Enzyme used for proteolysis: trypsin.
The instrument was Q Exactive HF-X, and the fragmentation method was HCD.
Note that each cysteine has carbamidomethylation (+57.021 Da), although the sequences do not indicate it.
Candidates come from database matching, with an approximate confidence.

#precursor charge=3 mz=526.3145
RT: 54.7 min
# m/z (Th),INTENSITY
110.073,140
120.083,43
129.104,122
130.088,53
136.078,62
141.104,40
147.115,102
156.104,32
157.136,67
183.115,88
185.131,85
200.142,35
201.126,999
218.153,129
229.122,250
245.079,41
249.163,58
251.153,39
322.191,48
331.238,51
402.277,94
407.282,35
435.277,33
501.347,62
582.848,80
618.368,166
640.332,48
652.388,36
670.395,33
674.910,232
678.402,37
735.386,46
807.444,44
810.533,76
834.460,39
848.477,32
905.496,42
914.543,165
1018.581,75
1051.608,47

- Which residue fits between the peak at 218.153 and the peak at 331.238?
  gap=113.085; residue=leucine or isoleucine (L/I); residue mass=113.084

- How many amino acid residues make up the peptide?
  Its length is 15 residues.

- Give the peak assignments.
  147.115 (y1+); 218.153 (y2+); 331.238 (y3+); 402.277 (y4+); 501.347 (y5+); 914.543 (y9+); 1051.608 (y10+); 582.848 (y11++); 618.368 (y12++); 674.910 (y13++); 229.122 (b2+); 834.460 (b8+); 129.104 (y1-H2O+); 130.088 (y1-NH3+); 200.142 (y2-H2O+); 201.126 (a2+); 157.136 (int IA-CO); 185.131 (int IA); 251.153 (int LH); 322.191 (int ALH); 435.277 (int IALH); 110.073 (imm H)

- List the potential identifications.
  DLIALHGNELVALAK
Match confidence: 99%

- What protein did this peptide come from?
  Homoserine dehydrogenase (MX635_10805, A0AAW8RD06, Carnobacterium divergens), residues 107 to 121; the same sequence is also encoded elsewhere (other genes: 1).